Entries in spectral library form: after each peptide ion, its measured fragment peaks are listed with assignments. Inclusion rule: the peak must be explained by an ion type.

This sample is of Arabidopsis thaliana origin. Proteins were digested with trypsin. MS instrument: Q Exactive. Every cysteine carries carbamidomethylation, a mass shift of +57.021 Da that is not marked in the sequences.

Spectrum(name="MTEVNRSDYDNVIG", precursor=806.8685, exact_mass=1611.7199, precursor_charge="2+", mz_array=[136.075,189.123,205.101,215.085,233.094,344.127,606.256,654.764,663.275,712.806,731.352,865.346,933.407,1096.456,1211.504,1325.540,1396.618,1424.604], intensity_array=[22,54,17,18,33,16,22,12,28,38,12,25,20,13,57,100,39,67], assignment=["Y immonium","y2+","a2+","b2-H2O+","b2+","b3-H2O+","b10++","b11-NH3++","b11++","b12++","b6+","y8-NH3+","b8+","b9+","b10+","b11+","a12+","b12+"])
Confidence in the match: 0.99

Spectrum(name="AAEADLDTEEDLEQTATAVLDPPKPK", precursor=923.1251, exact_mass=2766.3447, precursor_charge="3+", mz_array=[226.154,244.164,272.123,283.685,298.102,316.112,323.205,328.185,343.160,387.152,440.174,458.187,469.311,566.364,571.271,681.394,686.290,794.467,893.542,964.580,1041.523,1065.629,1099.048,1136.656,1237.712,1365.763], intensity_array=[3,6,15,3,4,4,10,3,5,3,4,8,4,100,7,5,4,7,6,4,4,8,7,7,7,7], assignment=["y2-H2O+","y2+","b3+","y5++","internal EAD-H2O","internal EAD","internal PPK","internal VLD","b4+","internal AEAD","b5-H2O+","b5+","y4+","y5+","b6+","y6+","b7+","y7+","y8+","y9+","y19++","y10+","y20++","y11+","y12+","y13+"])
Confidence in the match: 0.99